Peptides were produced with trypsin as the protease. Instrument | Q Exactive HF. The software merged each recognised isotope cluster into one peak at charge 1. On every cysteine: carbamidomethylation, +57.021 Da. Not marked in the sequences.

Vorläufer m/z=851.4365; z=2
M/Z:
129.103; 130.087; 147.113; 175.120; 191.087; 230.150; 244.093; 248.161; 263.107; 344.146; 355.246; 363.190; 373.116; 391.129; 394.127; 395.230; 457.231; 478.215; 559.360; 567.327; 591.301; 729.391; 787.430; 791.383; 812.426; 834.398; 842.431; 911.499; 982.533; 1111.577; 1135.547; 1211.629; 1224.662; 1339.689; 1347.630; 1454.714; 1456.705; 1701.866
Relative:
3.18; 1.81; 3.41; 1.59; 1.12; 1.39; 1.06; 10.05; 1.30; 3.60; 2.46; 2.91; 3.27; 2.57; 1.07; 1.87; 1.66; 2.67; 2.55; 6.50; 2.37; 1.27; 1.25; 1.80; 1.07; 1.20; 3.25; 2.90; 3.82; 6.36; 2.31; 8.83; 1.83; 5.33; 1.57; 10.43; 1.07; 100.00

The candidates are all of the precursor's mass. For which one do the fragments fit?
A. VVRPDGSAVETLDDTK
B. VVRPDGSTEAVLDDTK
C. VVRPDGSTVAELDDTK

C
Matching the b and y ions to the spectrum gives 13 for A, 14 for B and 17 for C.

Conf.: near certain
Fragment ions:
* 129.103 = y1-H2O
* 130.087 = y1-NH3
* 147.113 = y1
* 230.150 = y2-H2O
* 248.161 = y2
* 344.146 = int. LDD
* 355.246 = b3
* 363.190 = y3
* 478.215 = y4
* 567.327 = b5
* 591.301 = y5
* 791.383 = y7
* 812.426 = b8
* 842.431 = parent-H2O++
* 911.499 = b9
* 982.533 = b10
* 1111.577 = b11
* 1135.547 = y11
* 1224.662 = b12
* 1339.689 = b13
* 1347.630 = y13
* 1454.714 = b14
* 1701.866 = parent